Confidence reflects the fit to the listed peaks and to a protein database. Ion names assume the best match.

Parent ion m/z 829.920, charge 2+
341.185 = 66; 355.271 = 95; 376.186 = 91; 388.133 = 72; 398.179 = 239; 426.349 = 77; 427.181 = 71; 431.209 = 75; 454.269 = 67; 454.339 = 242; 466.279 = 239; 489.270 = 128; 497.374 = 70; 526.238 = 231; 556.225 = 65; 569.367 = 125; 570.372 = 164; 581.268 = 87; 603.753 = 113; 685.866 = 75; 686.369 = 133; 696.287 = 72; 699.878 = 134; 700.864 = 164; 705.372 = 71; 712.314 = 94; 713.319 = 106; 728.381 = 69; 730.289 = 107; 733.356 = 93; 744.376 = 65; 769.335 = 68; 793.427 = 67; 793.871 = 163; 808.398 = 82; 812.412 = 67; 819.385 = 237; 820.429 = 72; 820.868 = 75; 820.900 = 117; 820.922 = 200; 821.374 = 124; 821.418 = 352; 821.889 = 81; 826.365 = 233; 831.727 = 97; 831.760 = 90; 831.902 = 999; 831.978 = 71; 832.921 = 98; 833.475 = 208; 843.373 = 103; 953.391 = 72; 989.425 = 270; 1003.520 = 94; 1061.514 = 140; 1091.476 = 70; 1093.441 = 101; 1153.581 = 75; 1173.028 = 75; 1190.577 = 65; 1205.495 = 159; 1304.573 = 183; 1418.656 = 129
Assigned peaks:
355.27,b3
398.18,y5
454.34,b4
526.24,y7
569.37,b5
712.31,y8
728.38,b14++
769.34,y9
820.92,precursor-H2O++
821.42,precursor-NH3++
826.37,y10
833.48,b7
989.43,y11
1205.50,y13
1304.57,y14
Interpretation: KIIVDTYGGWGAHGGGA
Probability correct: 99%
Modified residues: none
Intensity explained: 32%
Bond coverage: 10 of 16
Cleavage: one end was not made by the enzyme
Order not shown by the fragments: K1-I3, G11-A12, H13-G14, G15-A17

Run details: Sample organism: Adineta vaga. Conditions of this sample: material: whole animal soluble protein extract. Digestion was done with trypsin. MS instrument: timsTOF Pro.